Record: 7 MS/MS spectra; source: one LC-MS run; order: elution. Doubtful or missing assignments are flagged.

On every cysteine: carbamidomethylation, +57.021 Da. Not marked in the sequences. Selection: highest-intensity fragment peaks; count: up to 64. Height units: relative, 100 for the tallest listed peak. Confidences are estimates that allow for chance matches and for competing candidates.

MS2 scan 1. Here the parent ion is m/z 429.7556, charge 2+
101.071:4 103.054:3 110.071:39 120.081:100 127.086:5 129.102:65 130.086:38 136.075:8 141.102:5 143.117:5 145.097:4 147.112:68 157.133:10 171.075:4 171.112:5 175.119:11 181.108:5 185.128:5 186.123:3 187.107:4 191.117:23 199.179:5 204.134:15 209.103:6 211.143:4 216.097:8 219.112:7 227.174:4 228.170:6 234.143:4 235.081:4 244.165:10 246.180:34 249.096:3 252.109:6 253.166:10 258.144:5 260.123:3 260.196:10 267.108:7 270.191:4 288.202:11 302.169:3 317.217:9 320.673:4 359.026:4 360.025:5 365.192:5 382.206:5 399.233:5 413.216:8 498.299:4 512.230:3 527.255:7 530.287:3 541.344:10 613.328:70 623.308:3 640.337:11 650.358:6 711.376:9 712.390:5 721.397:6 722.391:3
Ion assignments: no assignments
Sequence: not identified

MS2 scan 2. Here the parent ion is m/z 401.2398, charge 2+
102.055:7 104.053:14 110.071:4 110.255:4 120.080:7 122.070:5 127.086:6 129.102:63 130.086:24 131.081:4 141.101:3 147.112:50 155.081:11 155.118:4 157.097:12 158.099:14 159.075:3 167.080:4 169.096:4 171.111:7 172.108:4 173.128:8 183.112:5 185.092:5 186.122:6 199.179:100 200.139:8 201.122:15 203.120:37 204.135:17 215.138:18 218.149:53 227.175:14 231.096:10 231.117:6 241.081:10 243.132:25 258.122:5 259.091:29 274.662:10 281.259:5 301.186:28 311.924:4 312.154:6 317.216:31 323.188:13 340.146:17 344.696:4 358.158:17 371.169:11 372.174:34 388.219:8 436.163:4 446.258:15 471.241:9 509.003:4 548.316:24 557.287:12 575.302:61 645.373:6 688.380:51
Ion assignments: y1 = 147.112; y2 = 218.149; y3 = 317.216; y4 = 446.258; y5 = 575.302; y6 = 688.380; y6^2 = 344.696; b2 = 227.175; y1-18 = 129.102; y1-17 = 130.086; y2-18 = 200.139; y2-17 = 201.122; y5-18 = 557.287; a2 = 199.179; internal VA = 171.111; internal LE-28 = 215.138; internal EE-28 = 231.096; internal EE-18 = 241.081; internal LE = 243.132; internal EE = 259.091; internal EEV-18 = 340.146; internal EEV = 358.158; internal LEE = 372.174; internal LEEV = 471.241; imm(E) = 102.055
Sequence: ILEEVAK
Confidence in the match: secure, 98%
PTMs: none; Precursor mass error: +0.8 ppm

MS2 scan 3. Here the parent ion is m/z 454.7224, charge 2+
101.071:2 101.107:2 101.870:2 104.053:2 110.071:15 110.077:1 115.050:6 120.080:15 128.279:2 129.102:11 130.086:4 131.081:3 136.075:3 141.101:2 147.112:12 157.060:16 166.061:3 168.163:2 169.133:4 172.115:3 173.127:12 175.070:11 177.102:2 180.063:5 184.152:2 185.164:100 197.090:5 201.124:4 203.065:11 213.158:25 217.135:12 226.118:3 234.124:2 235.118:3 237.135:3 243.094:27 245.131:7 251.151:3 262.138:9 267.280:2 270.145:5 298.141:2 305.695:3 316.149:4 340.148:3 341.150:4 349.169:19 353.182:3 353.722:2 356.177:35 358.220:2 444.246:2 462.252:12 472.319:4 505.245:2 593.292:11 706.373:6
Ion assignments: y1 = 147.112; y2 = 262.138; y3 = 349.169; y4 = 462.252; y5 = 593.292; y6 = 706.373; b2 = 203.065; b3 = 316.149; y1-18 = 129.102; y1-17 = 130.086; y4-18 = 444.246; b3-18 = 298.141; a2 = 175.070; imm(K) = 101.107; imm(M) = 104.053
Sequence: SDLMISDK
Confidence in the match: probable, 95%
PTMs: none; Precursor mass error: -2.0 ppm

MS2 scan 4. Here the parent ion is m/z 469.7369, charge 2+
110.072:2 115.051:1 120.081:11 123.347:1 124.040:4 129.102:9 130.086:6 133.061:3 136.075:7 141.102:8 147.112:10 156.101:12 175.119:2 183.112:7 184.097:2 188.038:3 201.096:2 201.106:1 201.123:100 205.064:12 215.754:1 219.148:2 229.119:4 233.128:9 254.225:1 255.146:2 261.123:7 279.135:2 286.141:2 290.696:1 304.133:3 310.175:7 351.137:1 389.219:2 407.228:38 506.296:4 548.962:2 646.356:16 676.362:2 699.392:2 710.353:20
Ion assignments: y1 = 147.112; y2 = 310.175; y3 = 407.228; y4 = 506.296; y6 = 710.353; b2 = 229.119; b3 = 286.141; y1-18 = 129.102; y1-17 = 130.086; y3-18 = 389.219; y6-64 = 646.356; a2 = 201.123; internal GM[Oxidation] = 205.064; internal PY-28 = 233.128; internal PY = 261.123; internal GM[Oxidation]V = 304.133; imm(Y) = 136.075
Sequence: DIGM[Oxidation]VPYK
Confidence in the match: probable, 95%
PTMs: oxidation on M4; Precursor mass error: +1.4 ppm

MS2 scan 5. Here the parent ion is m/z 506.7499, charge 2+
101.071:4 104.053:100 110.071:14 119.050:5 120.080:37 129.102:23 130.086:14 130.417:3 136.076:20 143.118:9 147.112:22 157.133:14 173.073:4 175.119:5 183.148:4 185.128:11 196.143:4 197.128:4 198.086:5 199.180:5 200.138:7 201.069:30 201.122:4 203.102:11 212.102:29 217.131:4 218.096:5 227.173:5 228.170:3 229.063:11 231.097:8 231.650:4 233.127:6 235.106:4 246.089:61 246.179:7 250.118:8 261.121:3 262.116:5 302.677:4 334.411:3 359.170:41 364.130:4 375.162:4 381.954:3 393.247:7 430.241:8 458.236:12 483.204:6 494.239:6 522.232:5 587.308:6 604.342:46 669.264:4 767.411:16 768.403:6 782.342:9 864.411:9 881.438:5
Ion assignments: y1 = 147.112; y2 = 246.179; y3 = 393.247; y5 = 604.342; y5^2 = 302.677; y6 = 767.411; y7 = 881.438; b2 = 246.089; y1-18 = 129.102; y1-17 = 130.086; y2-18 = 228.170; y7-17 = 864.411; b2-17 = 229.063; a2 = 218.096; internal PN = 212.102; internal YP-28 = 233.127; internal YP = 261.121; internal NF = 262.116; internal PNF = 359.170; internal NYP = 375.162; internal PNFV = 458.236; internal YPNF = 522.232; imm(M) = 104.053; imm(F) = 120.080; imm(Y) = 136.076
Sequence: MNYPNFVK
Confidence in the match: probable, 95%
PTMs: none; Precursor mass error: +0.5 ppm

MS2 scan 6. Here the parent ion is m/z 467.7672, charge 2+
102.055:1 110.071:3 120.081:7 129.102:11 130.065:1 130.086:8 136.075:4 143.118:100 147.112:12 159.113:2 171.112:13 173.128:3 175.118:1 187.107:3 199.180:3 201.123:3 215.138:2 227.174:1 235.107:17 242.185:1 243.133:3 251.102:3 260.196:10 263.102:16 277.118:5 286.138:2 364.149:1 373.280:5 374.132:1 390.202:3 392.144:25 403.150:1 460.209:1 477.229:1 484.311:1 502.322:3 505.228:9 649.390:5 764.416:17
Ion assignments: y1 = 147.112; y2 = 260.196; y3 = 373.280; y4 = 502.322; y5 = 649.390; y6 = 764.416; b2 = 171.112; b3 = 286.138; y1-18 = 129.102; y1-17 = 130.086; y2-18 = 242.185; y4-18 = 484.311; a2 = 143.118; internal LL-28 = 199.180; internal EL-28 = 215.138; internal LL = 227.174; internal DF-28 = 235.107; internal EL = 243.133; internal DF = 263.102; internal FE = 277.118; internal DFE-18 = 374.132; internal FEL = 390.202; internal DFE = 392.144; internal IDFE = 505.228; imm(E) = 102.055; imm(F) = 120.081
Sequence: GIDFELLK
Confidence in the match: probable, 95%
PTMs: none; Precursor mass error: +2.9 ppm

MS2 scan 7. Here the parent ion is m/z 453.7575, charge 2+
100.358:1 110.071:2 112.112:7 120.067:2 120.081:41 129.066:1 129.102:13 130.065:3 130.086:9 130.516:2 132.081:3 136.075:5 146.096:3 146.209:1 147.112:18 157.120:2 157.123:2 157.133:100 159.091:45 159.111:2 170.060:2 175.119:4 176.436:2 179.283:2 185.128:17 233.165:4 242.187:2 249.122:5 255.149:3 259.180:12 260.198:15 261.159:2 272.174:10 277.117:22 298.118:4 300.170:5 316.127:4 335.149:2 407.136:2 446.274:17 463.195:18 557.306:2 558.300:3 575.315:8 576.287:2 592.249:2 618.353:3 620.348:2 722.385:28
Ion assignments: y1 = 147.112; y2 = 260.198; y3 = 446.274; y4 = 575.315; y5 = 722.385; b2 = 185.128; y1-18 = 129.102; y1-17 = 130.086; y2-18 = 242.187; y4-18 = 557.306; a2 = 157.133; internal LF-28 = 233.165; internal FE-28 = 249.122; internal LF = 261.159; internal WL-28 = 272.174; internal FE = 277.117; internal EW-18 = 298.118; internal WL = 300.170; internal EW = 316.127; internal FEW = 463.195; imm(F) = 120.081; imm(W) = 159.091
Sequence: ALFEWLK
Confidence in the match: probable, 85%
PTMs: none; Precursor mass error: -0.7 ppm

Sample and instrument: Protease used: trypsin. Instrument: Q Exactive; fragmentation: HCD.